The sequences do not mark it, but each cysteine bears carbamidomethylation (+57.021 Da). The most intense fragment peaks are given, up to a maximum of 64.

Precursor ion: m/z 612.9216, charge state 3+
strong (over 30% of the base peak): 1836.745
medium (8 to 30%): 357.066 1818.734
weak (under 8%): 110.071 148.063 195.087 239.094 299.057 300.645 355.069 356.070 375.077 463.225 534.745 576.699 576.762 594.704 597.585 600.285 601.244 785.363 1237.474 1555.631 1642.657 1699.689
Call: HGSSSGS[Formyl]SSSYGQHGSGSR
Assignment confidence: 5%
Competing matches: HGSSSGSS[Formyl]SSYGQHGSGSR (confidence 5%); HGSSSGSSS[Formyl]SYGQHGSGSR (confidence 5%); HGSSSGSSSS[Formyl]YGQHGSGSR (confidence 5%)
Matched peaks (top candidate): precursor at 1836.745, y18 at 1699.689, y17 at 1642.657, y5 at 463.225, y6 at 600.285, immonium H at 110.071, b2 at 195.087, b13 at 1237.474, y16 at 1555.631, y8 at 785.363, y6^2 at 300.645

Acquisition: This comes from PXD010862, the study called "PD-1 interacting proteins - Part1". Organism of origin: Mus musculus. Sample details: material: CD4+ effector T cells; extract: Strep-Tactin affinity purification of PD-1 complexes. The protease used was trypsin. The instrument in this experiment was Orbitrap Fusion Lumos. The peak lists were processed by MaxQuant, which moves fragments of known charge to their 1+ m/z.